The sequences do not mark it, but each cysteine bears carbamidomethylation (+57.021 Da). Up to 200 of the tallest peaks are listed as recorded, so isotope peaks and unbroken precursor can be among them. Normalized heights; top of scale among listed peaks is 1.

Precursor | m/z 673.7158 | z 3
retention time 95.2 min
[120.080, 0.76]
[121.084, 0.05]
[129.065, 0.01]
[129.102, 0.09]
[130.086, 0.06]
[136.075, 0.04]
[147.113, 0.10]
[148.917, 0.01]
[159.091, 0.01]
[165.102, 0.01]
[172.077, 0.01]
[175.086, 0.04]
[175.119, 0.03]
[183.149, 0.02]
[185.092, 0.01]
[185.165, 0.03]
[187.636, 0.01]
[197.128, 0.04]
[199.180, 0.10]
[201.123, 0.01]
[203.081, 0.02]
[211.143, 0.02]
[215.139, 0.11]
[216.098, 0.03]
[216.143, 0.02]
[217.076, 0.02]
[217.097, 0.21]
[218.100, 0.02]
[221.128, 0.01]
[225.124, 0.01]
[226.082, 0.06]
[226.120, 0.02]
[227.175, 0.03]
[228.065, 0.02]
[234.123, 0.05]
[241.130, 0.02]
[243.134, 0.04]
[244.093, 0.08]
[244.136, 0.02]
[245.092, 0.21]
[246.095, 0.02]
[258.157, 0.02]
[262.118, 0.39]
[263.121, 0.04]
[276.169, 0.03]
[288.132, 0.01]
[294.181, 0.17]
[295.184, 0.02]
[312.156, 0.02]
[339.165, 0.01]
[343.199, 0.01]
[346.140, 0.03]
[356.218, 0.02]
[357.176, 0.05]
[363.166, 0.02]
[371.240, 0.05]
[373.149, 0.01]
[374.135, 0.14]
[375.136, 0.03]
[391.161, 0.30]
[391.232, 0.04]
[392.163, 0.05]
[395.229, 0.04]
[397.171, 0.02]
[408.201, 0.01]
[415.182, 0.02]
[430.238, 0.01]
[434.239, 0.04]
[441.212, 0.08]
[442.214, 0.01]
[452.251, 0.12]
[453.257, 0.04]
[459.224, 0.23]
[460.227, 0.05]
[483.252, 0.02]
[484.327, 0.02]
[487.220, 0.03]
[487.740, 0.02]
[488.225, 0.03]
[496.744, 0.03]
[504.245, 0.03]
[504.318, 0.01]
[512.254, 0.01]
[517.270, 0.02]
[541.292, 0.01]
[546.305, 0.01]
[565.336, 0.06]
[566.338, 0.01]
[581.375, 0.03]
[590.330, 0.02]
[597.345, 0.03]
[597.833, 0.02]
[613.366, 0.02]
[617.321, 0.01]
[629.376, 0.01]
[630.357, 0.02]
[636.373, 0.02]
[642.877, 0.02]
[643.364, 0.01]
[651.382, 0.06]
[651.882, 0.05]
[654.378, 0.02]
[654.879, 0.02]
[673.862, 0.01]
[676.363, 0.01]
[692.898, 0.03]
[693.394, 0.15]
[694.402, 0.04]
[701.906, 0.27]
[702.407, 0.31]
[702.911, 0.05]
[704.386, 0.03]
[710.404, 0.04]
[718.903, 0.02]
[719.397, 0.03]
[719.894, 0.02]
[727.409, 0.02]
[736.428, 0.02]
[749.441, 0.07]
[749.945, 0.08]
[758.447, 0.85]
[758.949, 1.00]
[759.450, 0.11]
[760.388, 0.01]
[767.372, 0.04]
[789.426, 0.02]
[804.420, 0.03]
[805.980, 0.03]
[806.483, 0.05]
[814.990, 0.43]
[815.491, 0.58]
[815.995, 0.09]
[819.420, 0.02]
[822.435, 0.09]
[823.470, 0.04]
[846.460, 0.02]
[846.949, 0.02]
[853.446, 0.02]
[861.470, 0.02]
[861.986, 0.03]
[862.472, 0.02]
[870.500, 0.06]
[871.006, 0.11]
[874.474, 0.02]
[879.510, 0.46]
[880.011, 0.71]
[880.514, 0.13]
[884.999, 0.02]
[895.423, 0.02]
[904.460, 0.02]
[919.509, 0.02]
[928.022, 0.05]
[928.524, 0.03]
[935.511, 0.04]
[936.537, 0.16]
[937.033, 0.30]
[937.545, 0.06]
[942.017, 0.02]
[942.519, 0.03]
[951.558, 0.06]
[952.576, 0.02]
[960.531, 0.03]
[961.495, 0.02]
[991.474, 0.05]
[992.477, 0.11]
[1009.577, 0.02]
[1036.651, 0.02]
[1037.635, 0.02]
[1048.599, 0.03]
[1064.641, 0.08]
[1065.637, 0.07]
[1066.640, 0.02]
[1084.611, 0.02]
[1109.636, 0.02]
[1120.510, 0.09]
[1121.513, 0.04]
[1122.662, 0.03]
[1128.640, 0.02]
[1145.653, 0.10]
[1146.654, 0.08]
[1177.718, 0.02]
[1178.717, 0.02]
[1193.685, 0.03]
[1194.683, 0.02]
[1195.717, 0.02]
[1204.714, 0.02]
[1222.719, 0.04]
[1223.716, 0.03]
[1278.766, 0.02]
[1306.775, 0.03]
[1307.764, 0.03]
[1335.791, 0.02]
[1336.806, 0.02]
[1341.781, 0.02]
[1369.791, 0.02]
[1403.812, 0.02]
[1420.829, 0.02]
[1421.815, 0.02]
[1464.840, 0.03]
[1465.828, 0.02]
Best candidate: FNEIITRPLLEGALGTFK (confident, 99%)
Modified residues: none; Chemical formula: C94H151N23O26; Calculated monoisotopic mass: 2018.1201 Da; Precursor error: +2.7 ppm; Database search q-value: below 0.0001; Neutral mass: 2018.126 Da
Explained peaks: [(120.08, "Imm-F"), (121.08, "Imm-F M+1"), (129.07, "internal GA"), (129.10, "y1-H2O"), (130.09, "y1-NH3"), (147.11, "y1"), (183.15, "internal PL-CO"), (197.13, "internal IT-H2O"), (199.18, "internal II-CO"), (211.14, "internal PL"), (215.14, "internal IT"), (216.10, "internal NE-CO"), (216.14, "internal IT M+1"), (225.12, "internal EI-H2O"), (226.08, "internal NE-H2O"), (227.18, "internal II"), (234.12, "a2"), (243.13, "internal EI"), (244.09, "internal NE"), (244.14, "internal EI M+1"), (245.09, "b2-NH3"), (246.10, "b2-NH3 M+1"), (258.16, "internal TR"), (262.12, "b2"), (263.12, "b2 M+1"), (276.17, "y2-H2O"), (294.18, "y2"), (295.18, "y2 M+1"), (339.17, "internal NEI-H2O"), (343.20, "internal ALGT"), (356.22, "internal EII"), (357.18, "internal NEI"), (363.17, "a3"), (371.24, "internal ITR"), (373.15, "b3-H2O"), (374.14, "b3-NH3"), (375.14, "b3-NH3 M+1"), (391.16, "b3"), (392.16, "b3 M+1"), (395.23, "y3"), (434.24, "y4-H2O"), (452.25, "y4"), (453.26, "y4 M+1"), (484.33, "internal IITR"), (487.22, "b4-NH3"), (504.25, "b4"), (565.34, "y5"), (566.34, "y5 M+1"), (636.37, "y6"), (651.38, "y12++"), (651.88, "y12++ M+1"), (676.36, "y7-NH3"), (692.90, "y13-H2O++"), (693.39, "y7"), (694.40, "y7 M+1"), (701.91, "y13++"), (702.41, "y13++ M+1"), (702.91, "y13++ M+2"), (718.90, "b13-H2O++"), (719.40, "b13-NH3++"), (719.89, "b13-NH3++ M+1"), (749.44, "y14-H2O++"), (749.95, "y14-H2O++ M+1"), (758.45, "y14++"), (758.95, "y14++ M+1"), (759.45, "y14++ M+2"), (804.42, "y8-H2O"), (805.98, "y15-H2O++"), (806.48, "y15-NH3++"), (814.99, "y15++"), (815.49, "y15++ M+1"), (816.00, "y15++ M+2"), (822.44, "y8"), (870.50, "y16-H2O++"), (871.01, "y16-NH3++"), (874.47, "b7"), (879.51, "y16++"), (880.01, "y16++ M+1"), (880.51, "y16++ M+2"), (935.51, "y9"), (936.54, "y17++"), (937.03, "y17++ M+1"), (1048.60, "y10"), (1084.61, "b9"), (1145.65, "y11"), (1146.65, "y11 M+1")]

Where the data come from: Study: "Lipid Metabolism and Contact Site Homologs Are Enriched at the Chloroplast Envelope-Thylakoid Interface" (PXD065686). Derived from Lathyrus oleraceus. The sample: material: chloroplast membrane fraction; extract: sucrose gradient membrane fraction, in-gel tryptic digest. Digestion of the proteins employed trypsin. The peptides were measured on Orbitrap Eclipse.